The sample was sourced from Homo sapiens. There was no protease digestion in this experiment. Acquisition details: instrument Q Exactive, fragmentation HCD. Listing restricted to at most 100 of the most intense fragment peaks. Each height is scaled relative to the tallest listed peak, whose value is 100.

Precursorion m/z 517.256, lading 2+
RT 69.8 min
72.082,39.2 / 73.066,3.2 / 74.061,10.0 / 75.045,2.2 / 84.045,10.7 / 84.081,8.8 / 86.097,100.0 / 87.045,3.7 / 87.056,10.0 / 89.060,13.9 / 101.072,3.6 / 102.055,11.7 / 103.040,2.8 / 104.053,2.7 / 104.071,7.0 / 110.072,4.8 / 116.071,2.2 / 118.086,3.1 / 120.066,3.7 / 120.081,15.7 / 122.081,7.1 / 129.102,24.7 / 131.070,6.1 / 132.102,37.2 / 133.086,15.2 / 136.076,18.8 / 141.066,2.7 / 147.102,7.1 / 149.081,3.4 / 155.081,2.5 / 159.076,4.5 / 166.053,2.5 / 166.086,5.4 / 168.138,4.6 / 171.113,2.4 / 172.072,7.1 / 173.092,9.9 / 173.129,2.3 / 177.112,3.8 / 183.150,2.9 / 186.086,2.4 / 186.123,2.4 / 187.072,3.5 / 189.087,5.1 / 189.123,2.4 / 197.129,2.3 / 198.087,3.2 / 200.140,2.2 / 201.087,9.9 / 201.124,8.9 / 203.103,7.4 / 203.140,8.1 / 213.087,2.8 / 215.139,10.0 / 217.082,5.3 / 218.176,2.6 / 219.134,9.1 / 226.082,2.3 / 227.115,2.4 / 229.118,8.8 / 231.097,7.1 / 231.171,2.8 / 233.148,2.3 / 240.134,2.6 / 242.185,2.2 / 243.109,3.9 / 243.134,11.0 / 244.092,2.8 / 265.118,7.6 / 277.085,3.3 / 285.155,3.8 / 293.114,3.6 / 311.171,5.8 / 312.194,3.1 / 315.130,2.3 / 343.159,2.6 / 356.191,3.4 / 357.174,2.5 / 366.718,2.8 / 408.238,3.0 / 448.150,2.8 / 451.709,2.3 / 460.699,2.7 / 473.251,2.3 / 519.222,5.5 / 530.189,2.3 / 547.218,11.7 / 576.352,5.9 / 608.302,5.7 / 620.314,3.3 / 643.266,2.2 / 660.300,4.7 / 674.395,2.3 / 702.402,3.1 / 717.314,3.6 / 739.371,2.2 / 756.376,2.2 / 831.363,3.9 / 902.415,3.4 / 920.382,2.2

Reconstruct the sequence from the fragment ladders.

Precursor neutral mass is 1032.497 Da (m/z 517.256, charge state 2+).

b series | from N-terminus | start H+ (1.007):
b2 277.085: +276.078 = maybe E + M(+15.99); order not shown
b4 448.150: +171.065 = maybe G + N; order not shown
b5 547.218: +99.068 = V
b6 660.300: +113.082 = L/I
b7 717.314: +57.014 = G
b8 831.363: +114.049 = N
b9 902.415: +71.052 = A
(MH+ - H2O) less the final b ion: 113.08 = L/I

So far the sequence reads <276.078><171.065>VLGNAL, with masses in place of the unread parts. Leu and Ile weigh the same, so both are written L.

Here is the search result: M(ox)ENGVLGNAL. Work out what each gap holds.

276.078 Da is M(ox)E, whose residues add up to 276.078.
171.065 Da is NG, whose residues add up to 171.064.
Total: 1032.491 Da calculated, 1032.497 Da from the precursor.

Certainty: very high, 99%
Annotated peaks: {"72.08": "immonium V", "84.05": "immonium E-H2O", "86.10": "immonium L/I", "87.06": "immonium N", "102.06": "immonium E", "104.05": "immonium M", "132.10": "y1", "203.14": "y2", "213.09": "b2-CH4SO", "243.11": "int GNA", "277.09": "b2", "285.16": "int LGN", "356.19": "y4-H2O", "357.17": "y4-NH3", "448.15": "b4", "519.22": "a5", "530.19": "b5-NH3", "547.22": "b5", "643.27": "b6-NH3", "660.30": "b6", "717.31": "b7", "831.36": "b8", "902.42": "b9"}